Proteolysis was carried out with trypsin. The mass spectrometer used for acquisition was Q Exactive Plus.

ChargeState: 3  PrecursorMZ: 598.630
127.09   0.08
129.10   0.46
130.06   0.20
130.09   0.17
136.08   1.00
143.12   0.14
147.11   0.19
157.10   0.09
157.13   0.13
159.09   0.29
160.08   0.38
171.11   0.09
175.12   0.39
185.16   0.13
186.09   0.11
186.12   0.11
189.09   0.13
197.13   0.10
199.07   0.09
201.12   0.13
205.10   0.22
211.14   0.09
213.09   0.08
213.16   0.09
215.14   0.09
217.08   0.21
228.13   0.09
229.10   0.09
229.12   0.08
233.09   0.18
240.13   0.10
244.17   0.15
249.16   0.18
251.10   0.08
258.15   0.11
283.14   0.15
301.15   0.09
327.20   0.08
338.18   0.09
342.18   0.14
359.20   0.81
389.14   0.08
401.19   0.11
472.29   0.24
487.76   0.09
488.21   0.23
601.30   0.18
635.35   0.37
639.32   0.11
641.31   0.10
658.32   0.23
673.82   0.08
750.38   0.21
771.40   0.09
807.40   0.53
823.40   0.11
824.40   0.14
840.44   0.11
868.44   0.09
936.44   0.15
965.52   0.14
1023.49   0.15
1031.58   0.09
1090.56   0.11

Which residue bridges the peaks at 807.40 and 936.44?
Between the peaks lies a gap of 129.04, matching glutamate (E), for which the residue mass is 129.04.

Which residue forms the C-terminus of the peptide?
R, that is, arginine.

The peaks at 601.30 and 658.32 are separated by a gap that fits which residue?
Observed difference: 57.02. Matching residue: glycine (G). Residue mass: 57.02.

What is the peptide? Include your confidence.
1. SPTMAIGISEGDYLPSR	0.98

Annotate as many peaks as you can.
136.08  Imm-Y
359.20  y3
807.40  y7
175.12  y1
635.35  y5
472.29  y4
658.32  b7
488.21  b5
205.10  internal TM-CO
750.38  y6
217.08  internal SE
233.09  internal TM
601.30  b6
936.44  y8
342.18  y3-NH3
143.12  internal IG-CO
201.12  internal IS
189.09  internal SE-CO
401.19  internal PTMA
258.15  a3
211.14  internal LP
228.13  y4-NH3²⁺
171.11  internal IG
199.07  internal SE-H2O
771.40  b8
157.10  a2

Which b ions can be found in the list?
b5, b6, b7 and b8.